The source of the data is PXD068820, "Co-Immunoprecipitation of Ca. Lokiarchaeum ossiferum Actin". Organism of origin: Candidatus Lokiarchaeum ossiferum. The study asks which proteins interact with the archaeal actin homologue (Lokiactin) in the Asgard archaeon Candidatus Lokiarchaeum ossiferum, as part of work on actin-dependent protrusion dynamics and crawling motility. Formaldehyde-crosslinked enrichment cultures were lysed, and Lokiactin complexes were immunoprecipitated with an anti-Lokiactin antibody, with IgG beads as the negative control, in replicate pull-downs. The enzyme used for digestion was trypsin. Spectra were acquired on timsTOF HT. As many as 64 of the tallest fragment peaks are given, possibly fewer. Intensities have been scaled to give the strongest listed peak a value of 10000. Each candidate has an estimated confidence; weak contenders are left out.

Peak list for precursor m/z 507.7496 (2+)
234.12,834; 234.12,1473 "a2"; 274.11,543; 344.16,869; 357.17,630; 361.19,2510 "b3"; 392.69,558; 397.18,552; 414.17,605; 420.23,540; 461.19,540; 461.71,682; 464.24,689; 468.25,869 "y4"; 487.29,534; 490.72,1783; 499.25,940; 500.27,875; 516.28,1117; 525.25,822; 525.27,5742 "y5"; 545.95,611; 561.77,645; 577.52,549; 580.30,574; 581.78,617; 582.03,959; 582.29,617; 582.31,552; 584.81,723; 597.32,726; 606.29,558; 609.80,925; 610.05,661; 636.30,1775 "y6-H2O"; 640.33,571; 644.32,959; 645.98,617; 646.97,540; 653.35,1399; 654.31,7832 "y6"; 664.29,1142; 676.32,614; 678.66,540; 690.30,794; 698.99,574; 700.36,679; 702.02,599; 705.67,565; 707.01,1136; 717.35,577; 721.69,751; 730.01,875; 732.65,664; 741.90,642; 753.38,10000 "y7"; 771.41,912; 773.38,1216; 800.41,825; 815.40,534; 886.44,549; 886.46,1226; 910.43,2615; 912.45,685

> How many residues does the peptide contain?
Number of residues: 9.

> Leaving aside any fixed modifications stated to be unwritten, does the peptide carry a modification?
No, there is none to report.

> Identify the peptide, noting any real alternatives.
NFVEGAYSK, almost certain, 99%

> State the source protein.
GTP-binding protein (NEF87_004402, A0ABY6HZ16), residues 25 to 33.

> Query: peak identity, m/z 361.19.
m/z 361.19 is assigned as b3, that is, the first 3 residues (NFV), charge 1+.

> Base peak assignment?
The peak at m/z 753.38 is the ion y7, which here means the last 7 residues (VEGAYSK), charge 1+.

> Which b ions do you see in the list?
b3.